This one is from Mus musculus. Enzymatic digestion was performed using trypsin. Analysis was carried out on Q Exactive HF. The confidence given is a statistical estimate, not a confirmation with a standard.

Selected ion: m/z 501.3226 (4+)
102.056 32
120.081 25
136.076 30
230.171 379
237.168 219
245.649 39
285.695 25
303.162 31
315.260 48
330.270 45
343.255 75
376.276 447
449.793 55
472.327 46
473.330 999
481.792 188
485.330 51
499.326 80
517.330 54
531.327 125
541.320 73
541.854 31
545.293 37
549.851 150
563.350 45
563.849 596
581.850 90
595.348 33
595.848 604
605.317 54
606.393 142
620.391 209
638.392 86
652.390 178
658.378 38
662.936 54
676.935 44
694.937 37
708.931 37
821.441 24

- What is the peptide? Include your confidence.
  [TMT6plex]-LM[Oxidation]DK[TMT6plex]VELLLPK[TMT6plex]
Conf.: secure
Close rivals: none

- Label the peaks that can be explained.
  * 376.276 = y1
* 473.330 = y2
* 237.168 = y2++
* 343.255 = b1
* 605.317 = b3
* 481.792 = b4++
* 531.327 = b5++
* 595.848 = b6++
* 652.390 = b7++
* 708.931 = b8++
* 541.320 = b3-CH4SO
* 315.260 = a1
* 102.056 = immonium E
* 230.171 = whole tag

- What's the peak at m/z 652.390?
  m/z: 652.390 | Ion: b7++ | Description: the first 7 residues (LMDKVEL), charge 2+

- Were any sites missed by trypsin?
  Cleavage did not occur after K4; the total is 1.